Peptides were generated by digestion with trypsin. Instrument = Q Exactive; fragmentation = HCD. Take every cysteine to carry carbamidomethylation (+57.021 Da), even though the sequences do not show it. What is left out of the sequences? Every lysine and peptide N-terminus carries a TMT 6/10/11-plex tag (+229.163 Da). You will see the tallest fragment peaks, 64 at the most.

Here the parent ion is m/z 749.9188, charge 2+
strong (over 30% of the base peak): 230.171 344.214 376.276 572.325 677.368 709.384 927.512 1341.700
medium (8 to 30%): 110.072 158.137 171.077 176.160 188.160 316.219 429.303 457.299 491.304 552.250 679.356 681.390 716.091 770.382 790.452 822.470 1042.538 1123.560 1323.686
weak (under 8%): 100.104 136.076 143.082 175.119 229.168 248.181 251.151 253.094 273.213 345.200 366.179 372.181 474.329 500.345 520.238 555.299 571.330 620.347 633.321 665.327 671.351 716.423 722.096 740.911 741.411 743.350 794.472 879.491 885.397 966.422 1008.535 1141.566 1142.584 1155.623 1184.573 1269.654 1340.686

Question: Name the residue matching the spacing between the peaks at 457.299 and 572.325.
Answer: The step is 115.026; aspartate (D) has residue mass 115.027 and matches it.

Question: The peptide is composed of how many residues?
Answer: Its length is 9 residues.

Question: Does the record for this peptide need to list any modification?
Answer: No, there is none to report.

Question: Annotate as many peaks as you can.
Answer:
- y1 +K, 376.276
- y2 +D, 491.304
- y3 +E, 620.347
- y4 +G, 677.368
- y5 +L, 790.452
- y6 +H, 927.512
- y7 +D, 1042.538
- y8 +I, 1155.623
- b1 +N, 344.214
- b2 +I, 457.299
- b3 +D, 572.325
- b4 +H, 709.384
- b5 +L, 822.470
- b6 +G, 879.491
- b7 +E, 1008.535
- b8 +D, 1123.560
- b3-NH3, 555.299
- a1, 316.219
- a2, 429.303
- a4, 681.390
- a5, 794.472
- p-H2O^2, 740.911
- p-NH3^2, 741.411
- int HL, 251.151
- int DH, 253.094
- int IDH, 366.179
- immonium H, 110.072
- tag ion, 230.171

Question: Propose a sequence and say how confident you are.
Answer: NIDHLGEDK
Posterior probability: 99%